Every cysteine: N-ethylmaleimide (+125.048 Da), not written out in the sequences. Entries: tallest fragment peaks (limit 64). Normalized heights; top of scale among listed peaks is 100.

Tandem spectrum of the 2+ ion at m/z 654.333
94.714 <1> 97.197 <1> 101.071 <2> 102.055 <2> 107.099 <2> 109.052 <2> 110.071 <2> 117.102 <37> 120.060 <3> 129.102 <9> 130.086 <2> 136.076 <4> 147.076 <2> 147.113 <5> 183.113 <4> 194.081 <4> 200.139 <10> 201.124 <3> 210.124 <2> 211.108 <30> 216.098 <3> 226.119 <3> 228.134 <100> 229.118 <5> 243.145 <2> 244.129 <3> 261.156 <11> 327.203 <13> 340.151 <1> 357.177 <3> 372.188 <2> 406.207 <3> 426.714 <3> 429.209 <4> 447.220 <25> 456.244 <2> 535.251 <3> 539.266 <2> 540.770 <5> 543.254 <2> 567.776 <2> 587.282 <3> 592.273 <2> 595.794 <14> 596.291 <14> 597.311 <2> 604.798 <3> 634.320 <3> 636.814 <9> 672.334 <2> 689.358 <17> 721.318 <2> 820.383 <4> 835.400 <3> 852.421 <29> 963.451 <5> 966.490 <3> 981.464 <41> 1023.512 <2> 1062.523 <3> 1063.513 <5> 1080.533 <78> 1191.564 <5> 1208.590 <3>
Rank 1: VQVEYK[+114.0429]GENK, 99%
PTMs: a diglycine remnant of ubiquitin on K6; Protein match: Heat shock protein hsp-1 (hsp-1, P09446); Protein positions: 104-113; Measured neutral mass: 1306.651 Da
Fragment assignments: 101.071 (immonium Q), 102.055 (immonium E), 129.102 (y1-H2O), 130.086 (y1-NH3), 136.076 (immonium Y), 147.113 (y1), 200.139 (a2), 201.124 (internal VE-CO), 210.124 (b2-H2O), 211.108 (b2-NH3), 228.134 (b2), 229.118 (internal VE), 243.145 (y2-H2O), 244.129 (y2-NH3), 261.156 (y2), 327.203 (b3), 357.177 (internal QVE), 372.188 (y3-H2O), 406.207 (internal YK[+114.0429]), 426.714 (y6 2+), 429.209 (y4-H2O), 447.220 (y4), 456.244 (b4), 535.251 (internal EYK[+114.0429]), 540.770 (y8 2+), 543.254 (internal K[+114.0429]GEN), 592.273 (internal EYK[+114.0429]G), 595.794 (y9-H2O 2+), 596.291 (y9-NH3 2+), 604.798 (y9 2+), 634.320 (internal VEYK[+114.0429]), 672.334 (y5-NH3), 689.358 (y5), 835.400 (y6-NH3), 852.421 (y6), 963.451 (y7-H2O), 981.464 (y7), 1062.523 (y8-H2O), 1063.513 (y8-NH3), 1080.533 (y8), 1191.564 (y9-NH3), 1208.590 (y9)

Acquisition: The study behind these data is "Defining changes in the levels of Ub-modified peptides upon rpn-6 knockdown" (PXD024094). Sample organism: Caenorhabditis elegans. Sample conditions: material: whole worms; genotype: wild type; time: day 5 of adulthood; extract: diGly (K-ε-GG) peptide enrichment; treatment: rpn-6 RNAi. Proteolysis: trypsin. Measured on Q Exactive HF (HCD).